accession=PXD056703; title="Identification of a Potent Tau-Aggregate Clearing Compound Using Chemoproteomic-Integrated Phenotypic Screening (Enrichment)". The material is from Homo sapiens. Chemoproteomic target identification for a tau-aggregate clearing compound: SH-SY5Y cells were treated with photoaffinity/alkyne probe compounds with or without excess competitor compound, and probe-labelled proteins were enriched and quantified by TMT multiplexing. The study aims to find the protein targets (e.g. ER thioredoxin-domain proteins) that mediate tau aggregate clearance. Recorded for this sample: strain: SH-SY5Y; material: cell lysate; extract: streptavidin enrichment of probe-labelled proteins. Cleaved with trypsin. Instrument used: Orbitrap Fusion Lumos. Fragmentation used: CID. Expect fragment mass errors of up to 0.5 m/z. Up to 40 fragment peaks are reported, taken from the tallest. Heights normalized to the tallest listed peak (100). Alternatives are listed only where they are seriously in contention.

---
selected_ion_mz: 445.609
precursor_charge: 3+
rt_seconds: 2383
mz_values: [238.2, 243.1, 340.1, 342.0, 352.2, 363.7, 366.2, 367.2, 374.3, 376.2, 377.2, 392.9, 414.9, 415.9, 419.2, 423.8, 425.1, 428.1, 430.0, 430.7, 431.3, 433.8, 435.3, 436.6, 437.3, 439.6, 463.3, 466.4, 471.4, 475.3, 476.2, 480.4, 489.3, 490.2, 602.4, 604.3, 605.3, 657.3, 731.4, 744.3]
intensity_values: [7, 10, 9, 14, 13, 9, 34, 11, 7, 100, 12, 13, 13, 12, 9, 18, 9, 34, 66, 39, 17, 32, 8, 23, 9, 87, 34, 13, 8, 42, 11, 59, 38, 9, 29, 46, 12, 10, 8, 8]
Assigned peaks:
- y2++, 238.2
- b4++, 366.2
- y1+, 376.2
- y1+ isotope, 377.2
- y5-H2O++, 414.9
- y5++, 423.8
- b5++, 430.7
- precursor-H2O+++, 439.6
- y2+, 475.3
- y2+ isotope, 476.2
- b6++, 480.4
- b2+, 489.3
- b2+ isotope, 490.2
- b3+ or y6++, 602.4
- y3+, 604.3
- y3+ isotope, 605.3
- b4+, 731.4
What it could be:
- MK[TMT6plex]IEEVK[TMT6plex] 98%
PTMs: a TMT 6/10/11-plex tag on K2 and a TMT 6/10/11-plex tag on K7; Monoisotopic mass: 1333.8045 Da; Species: Homo sapiens; Observed mass: 1333.805 Da; Order taken from the database: M1-K2, I3-E4